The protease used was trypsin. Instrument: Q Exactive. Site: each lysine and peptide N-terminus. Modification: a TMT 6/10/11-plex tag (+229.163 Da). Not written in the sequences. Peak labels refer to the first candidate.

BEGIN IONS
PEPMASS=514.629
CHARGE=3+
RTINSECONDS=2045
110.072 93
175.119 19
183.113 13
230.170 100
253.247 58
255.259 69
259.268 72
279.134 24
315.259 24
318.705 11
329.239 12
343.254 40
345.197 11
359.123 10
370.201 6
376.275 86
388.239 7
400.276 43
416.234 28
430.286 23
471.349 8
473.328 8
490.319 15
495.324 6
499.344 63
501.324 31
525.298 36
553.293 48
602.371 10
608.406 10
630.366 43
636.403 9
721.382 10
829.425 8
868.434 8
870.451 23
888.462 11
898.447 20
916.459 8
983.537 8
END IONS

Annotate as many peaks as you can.
376.275 (y1), 490.319 (y2), 345.197 (b1), 416.234 (b2), 553.293 (b3), 370.201 (b5^2+), 868.434 (b6), 721.382 (b5-H2O), 388.239 (a2), 525.298 (a3), 110.072 (imm. H), 230.170 (cleaved tag)

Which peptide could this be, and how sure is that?
1) DAHVSEALNK: 0.99